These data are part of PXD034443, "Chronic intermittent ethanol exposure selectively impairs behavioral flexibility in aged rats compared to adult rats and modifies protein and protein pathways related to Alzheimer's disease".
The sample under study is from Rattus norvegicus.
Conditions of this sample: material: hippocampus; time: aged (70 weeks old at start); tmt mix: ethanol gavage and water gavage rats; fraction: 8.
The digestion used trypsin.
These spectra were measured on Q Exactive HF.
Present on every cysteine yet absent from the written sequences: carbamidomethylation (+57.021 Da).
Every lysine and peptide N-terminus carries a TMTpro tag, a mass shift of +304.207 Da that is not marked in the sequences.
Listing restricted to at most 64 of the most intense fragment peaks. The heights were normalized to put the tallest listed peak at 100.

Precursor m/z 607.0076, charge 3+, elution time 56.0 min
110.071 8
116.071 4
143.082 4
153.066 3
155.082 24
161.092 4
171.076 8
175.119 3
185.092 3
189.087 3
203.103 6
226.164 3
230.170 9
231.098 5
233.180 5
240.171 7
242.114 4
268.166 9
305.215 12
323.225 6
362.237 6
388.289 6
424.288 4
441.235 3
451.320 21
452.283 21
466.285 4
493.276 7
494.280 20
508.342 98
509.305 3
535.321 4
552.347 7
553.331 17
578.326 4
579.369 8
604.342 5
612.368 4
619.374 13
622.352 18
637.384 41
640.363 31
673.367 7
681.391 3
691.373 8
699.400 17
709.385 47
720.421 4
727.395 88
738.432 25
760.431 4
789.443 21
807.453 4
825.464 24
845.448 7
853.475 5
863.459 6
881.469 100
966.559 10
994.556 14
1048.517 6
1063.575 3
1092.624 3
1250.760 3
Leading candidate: FTSSPGLSTEGK [confident, 99%]
Molecular formula: C68[13C]14H133N15[15N]4O26; Monoisotopic mass: 1818.0020 Da; Protein match: Calcium/calmodulin dependent serine protein kinase (Cask, A0A8I6GLU3); Residues: 48-59; Organism: Rattus norvegicus; Stretches of unproven order: P5-G6
Assigned peaks: b6 881.469; y2 508.342; b4 727.395; b4-18 709.385; y3 637.384; b3 640.363; y4 738.432; y5 825.464; internal PG 155.082; y1 451.320; b1 452.283; b3-18 622.352; a4 699.400; b2 553.331; b7 994.556; y3-18 619.374; whole tag 305.215; a7 966.559; internal PGL 268.166; internal TS-18 171.076; internal TE-28 203.103; b6-18 863.459; a6 853.475; internal TE 231.098; a1 424.288; y4-18 720.421; internal SPG 242.114; internal TS-28 161.092; b2-18 535.321; a3 612.368; y5-18 807.453; b8-18 1063.575; y1^2 226.164; y8 1092.624; internal TS 189.087; internal SP 185.092